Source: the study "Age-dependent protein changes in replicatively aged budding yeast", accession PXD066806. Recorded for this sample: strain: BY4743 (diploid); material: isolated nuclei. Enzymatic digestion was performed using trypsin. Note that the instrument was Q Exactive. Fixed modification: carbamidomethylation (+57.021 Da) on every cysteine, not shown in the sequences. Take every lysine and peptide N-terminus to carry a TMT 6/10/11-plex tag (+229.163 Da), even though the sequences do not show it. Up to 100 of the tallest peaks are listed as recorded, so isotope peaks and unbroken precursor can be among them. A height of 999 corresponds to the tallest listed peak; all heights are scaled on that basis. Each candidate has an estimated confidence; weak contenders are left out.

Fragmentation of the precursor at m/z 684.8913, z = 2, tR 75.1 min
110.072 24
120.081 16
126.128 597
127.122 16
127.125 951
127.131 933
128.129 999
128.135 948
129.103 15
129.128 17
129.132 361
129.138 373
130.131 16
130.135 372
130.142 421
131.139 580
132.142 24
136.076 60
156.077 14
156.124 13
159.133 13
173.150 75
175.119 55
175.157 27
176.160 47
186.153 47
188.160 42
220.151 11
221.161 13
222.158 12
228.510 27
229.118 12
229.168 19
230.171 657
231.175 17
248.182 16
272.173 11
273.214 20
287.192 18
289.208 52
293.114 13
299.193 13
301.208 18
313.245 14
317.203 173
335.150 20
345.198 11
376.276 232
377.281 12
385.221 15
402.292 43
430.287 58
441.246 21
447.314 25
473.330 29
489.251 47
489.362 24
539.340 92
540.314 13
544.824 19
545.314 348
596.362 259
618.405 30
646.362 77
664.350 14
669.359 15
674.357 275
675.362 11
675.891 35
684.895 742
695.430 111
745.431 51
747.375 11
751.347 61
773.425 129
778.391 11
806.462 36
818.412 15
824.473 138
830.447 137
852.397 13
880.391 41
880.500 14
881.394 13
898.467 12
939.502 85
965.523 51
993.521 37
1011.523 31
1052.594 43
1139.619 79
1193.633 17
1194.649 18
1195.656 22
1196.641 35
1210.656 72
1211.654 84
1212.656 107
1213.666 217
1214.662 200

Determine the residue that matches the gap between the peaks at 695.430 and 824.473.
Gap 129.043: glutamate (E), residue mass 129.043.

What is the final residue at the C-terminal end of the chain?
Lysine, written K.

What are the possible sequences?
1. SLDEVGYK [firm, 99%]

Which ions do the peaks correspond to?
tag reporter at 126.128 | tag reporter at 127.122 | tag reporter at 127.125 | tag reporter at 127.131 | tag reporter at 128.129 | tag reporter at 128.135 | tag reporter at 129.128 | tag reporter at 129.132 | tag reporter at 129.138 | tag reporter at 130.131 | tag reporter at 130.135 | tag reporter at 130.142 | tag reporter at 131.139 | tag reporter isotope at 132.142 | Imm-Y at 136.076 | int. LD at 229.118 | intact tag at 230.171 | intact tag isotope at 231.175 | a1 at 289.208 | b1 at 317.203 | y1 at 376.276 | y1 isotope at 377.281 | a2 at 402.292 | b2 at 430.287 | y2 at 539.340 | b3 at 545.314 | y3 at 596.362 | a4 at 646.362 | b4 at 674.357 | b4 isotope at 675.362 | parent-H2O++ at 675.891 | parent++ at 684.895 | y4 at 695.430 | a5 at 745.431 | b5 at 773.425 | y5-H2O at 806.462 | y5 at 824.473 | b6 at 830.447 | y6 at 939.502 | y7 at 1052.594

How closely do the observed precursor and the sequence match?
Expected m/z 684.8924; deviation -1.6 ppm.

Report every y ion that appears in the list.
y1, y2, y3, y4, y5, y6 and y7.

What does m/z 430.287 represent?
That's b2 at m/z 430.287, in other words the first 2 residues (SL), charge 1+.